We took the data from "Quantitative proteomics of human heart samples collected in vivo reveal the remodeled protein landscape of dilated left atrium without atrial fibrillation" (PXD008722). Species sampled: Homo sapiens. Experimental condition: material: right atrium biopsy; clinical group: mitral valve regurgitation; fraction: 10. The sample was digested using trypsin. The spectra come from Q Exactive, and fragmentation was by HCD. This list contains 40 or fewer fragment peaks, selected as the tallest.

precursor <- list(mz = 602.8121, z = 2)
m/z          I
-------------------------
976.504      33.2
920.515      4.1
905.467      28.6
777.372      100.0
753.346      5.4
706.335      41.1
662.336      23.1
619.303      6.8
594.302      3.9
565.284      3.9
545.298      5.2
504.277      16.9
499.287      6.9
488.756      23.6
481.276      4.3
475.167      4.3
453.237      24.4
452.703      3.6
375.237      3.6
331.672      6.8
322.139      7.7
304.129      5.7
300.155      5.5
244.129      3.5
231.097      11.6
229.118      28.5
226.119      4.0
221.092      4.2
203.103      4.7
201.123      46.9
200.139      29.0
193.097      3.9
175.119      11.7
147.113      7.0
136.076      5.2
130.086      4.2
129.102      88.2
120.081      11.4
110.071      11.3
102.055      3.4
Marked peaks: y_7+ (777.372); a_2+ (201.123); y_6+ (706.335); y_9+ (976.504); internal AK (200.139); y_8+ (905.467); b_2+ (229.118); y_8++ (453.237); y_9++ (488.756); y_4+ (504.277); y_1+ (175.119); b_5+ (499.287); y_5+ (619.303); b_3+ (300.155); y_10++ (545.298); b_5-H2O+ (481.276); precursor-NH3++ (594.302); y_3+ (375.237); immonium E (102.055)
Putative IDs:
#1 DIAKASDEVTR (prob. 0.99)
Calculated mass: 1203.6095 Da | Matched intensity: 65% | Bond coverage: 9 of 10 | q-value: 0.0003 | Taxon: Homo sapiens